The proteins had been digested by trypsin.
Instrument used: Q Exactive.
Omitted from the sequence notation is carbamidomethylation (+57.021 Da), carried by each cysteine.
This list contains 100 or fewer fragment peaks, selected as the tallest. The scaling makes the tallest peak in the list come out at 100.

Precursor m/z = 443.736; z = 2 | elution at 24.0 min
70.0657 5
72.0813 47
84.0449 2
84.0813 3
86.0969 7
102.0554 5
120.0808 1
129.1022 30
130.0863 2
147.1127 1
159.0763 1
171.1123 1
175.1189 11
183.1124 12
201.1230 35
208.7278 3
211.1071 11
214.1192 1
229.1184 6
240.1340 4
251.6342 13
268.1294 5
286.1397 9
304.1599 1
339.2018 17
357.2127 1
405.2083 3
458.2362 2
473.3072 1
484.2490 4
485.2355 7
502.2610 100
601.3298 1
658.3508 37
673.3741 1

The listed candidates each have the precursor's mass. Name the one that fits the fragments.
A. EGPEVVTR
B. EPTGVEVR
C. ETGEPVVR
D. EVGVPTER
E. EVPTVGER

Option D. Matched fragment ions of the b and y series: 1 for A, 2 for B, 1 for C, 9 for D and 4 for E.

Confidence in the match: 99%
Peak labels: 502.2610: y4 | 72.0813: imm V | 658.3508: y6 | 201.1230: a2 | 251.6342: y4(2+) | 211.1071: b2-18 | 175.1189: y1 | 286.1397: b3 | 485.2355: y4-17 | 229.1184: b2 | 70.0657: imm P | 268.1294: b3-18 | 102.0554: a1 | 484.2490: y4-18 | 405.2083: y3 | 84.0449: imm E-18 | 304.1599: y2 | 601.3298: y5